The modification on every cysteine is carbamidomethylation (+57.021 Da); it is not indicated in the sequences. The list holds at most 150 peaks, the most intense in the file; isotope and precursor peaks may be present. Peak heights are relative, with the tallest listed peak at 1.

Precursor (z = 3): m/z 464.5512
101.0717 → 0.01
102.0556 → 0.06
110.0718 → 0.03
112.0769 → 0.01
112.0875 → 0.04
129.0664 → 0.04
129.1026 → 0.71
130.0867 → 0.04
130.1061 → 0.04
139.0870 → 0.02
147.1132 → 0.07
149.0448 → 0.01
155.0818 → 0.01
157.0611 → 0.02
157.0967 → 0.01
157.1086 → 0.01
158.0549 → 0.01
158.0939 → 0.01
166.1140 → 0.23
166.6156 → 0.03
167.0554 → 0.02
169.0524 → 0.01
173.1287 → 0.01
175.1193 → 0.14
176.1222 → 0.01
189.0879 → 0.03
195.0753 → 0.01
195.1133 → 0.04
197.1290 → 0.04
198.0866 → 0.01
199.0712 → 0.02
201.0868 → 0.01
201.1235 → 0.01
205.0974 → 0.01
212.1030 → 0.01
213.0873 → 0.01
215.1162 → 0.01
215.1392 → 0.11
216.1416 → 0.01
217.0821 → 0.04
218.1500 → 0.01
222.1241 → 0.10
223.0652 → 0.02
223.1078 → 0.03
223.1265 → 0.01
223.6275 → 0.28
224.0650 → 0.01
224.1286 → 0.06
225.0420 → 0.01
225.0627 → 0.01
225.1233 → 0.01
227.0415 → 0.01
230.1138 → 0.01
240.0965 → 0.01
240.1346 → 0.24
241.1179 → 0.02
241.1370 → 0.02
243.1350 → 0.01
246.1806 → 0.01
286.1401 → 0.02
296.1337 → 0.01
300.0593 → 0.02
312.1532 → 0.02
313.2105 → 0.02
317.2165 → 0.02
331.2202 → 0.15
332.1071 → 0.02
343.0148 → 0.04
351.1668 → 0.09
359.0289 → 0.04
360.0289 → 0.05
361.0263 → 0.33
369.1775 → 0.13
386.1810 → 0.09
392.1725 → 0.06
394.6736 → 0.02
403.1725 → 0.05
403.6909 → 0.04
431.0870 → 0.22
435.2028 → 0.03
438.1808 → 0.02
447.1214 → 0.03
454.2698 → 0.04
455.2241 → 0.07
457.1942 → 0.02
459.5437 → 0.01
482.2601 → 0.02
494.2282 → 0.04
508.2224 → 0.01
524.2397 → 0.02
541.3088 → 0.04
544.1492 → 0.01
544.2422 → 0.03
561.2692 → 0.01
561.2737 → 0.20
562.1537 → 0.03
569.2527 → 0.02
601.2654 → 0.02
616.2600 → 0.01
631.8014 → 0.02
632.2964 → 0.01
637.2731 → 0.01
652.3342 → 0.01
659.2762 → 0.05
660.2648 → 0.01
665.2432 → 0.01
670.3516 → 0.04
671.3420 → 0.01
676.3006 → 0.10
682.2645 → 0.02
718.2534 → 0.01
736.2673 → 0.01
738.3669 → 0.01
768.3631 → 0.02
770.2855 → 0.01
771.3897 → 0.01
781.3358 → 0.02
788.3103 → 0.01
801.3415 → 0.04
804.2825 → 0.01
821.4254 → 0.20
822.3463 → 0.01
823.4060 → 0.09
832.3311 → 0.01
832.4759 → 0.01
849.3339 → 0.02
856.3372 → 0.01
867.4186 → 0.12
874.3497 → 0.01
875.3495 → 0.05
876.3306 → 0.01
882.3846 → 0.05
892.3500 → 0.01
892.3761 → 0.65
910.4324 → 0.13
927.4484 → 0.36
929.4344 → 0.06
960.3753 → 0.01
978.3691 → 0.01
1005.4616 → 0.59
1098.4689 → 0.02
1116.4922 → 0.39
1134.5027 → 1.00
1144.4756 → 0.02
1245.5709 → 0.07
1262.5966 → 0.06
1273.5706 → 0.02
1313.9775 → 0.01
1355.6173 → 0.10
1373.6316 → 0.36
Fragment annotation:
a1	102.06
immonium R-NH3	112.09
y1-H2O	157.11
y1-NH3	158.09
y2^2	166.11
y2^2 M+1	166.62
int. IS-CO	173.13
y1	175.12
y1 M+1	176.12
int. SE-CO	189.09
int. SE-H2O	199.07
int. IS	201.12
y3-NH3^2	215.12
int. EI-CO	215.14
int. EI-CO M+1	216.14
int. SE	217.08
y3^2	223.63
y3^2 M+1	224.13
int. EI-H2O	225.12
b2-H2O	240.13
b2-NH3	241.12
b2-H2O M+1	241.14
int. EI	243.14
y2-H2O	313.21
y2	331.22
int. SED	332.11
b3-H2O	369.18
y6^2	403.17
y7-NH3^2	438.18
b4-H2O	482.26
y8-H2O^2	494.23
y4-NH3	544.24
y4	561.27
y10^2	631.80
y5-NH3	659.28
y5	676.30
y6-NH3	788.31
y7-NH3	875.35
y7	892.38
y8	1005.46
y9-H2O	1116.49
y9	1134.50
y10-NH3	1245.57
y10	1262.60
Suggested sequence: EKEISEDDDRR
P(correct): 99%
Modified residues: none
Molecular formula: C54H90N18O25
Calculated monoisotopic mass: 1390.6325 Da
Matched intensity: 52%
Backbone bonds with an ion: 10 of 10
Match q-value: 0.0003
Measured neutral mass: 1390.632 Da

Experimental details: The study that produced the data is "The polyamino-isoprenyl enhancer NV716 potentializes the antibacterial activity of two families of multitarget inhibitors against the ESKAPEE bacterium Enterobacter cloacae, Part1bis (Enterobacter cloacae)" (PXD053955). Sample organism: Enterobacter cloacae. Digested with trypsin. The mass spectrometer used for acquisition was Q Exactive Plus. Note that fragments of known charge are reported as if singly charged.